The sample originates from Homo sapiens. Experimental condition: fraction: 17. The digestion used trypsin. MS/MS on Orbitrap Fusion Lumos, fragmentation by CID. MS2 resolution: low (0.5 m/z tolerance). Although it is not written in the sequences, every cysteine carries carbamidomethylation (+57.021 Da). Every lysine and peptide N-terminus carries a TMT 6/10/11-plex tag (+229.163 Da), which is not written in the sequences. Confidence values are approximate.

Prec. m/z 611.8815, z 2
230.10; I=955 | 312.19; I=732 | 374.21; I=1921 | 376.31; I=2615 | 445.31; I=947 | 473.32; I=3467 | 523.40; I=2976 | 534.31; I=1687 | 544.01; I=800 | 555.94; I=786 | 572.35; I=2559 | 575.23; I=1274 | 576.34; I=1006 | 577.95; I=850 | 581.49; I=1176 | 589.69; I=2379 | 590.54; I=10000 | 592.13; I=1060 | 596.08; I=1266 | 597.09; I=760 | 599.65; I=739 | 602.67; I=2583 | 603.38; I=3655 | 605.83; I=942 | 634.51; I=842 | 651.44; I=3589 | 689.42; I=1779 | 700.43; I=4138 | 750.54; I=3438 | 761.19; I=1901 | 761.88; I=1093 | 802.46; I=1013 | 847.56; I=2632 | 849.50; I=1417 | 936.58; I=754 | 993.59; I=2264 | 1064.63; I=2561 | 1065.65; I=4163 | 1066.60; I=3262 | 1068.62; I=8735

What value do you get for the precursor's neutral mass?
1221.748 Da, i.e. (m/z − 1.00728) × 2.

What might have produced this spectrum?
GSVVQFK 99%

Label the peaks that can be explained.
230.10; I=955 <?> | 312.19; I=732 <?> | 374.21; I=1921 <b2> | 376.31; I=2615 <y1> | 445.31; I=947 <a3> | 473.32; I=3467 <b3> | 523.40; I=2976 <y2> | 534.31; I=1687 <?> | 544.01; I=800 <?> | 555.94; I=786 <?> | 572.35; I=2559 <b4> | 575.23; I=1274 <?> | 576.34; I=1006 <?> | 577.95; I=850 <?> | 581.49; I=1176 <?> | 589.69; I=2379 <?> | 590.54; I=10000 <?> | 592.13; I=1060 <?> | 596.08; I=1266 <?> | 597.09; I=760 <?> | 599.65; I=739 <?> | 602.67; I=2583 <?> | 603.38; I=3655 <?> | 605.83; I=942 <?> | 634.51; I=842 <?> | 651.44; I=3589 <y3> | 689.42; I=1779 <?> | 700.43; I=4138 <b5> | 750.54; I=3438 <y4> | 761.19; I=1901 <?> | 761.88; I=1093 <?> | 802.46; I=1013 <?> | 847.56; I=2632 <b6> | 849.50; I=1417 <y5> | 936.58; I=754 <y6> | 993.59; I=2264 <?> | 1064.63; I=2561 <?> | 1065.65; I=4163 <?> | 1066.60; I=3262 <?> | 1068.62; I=8735 <?>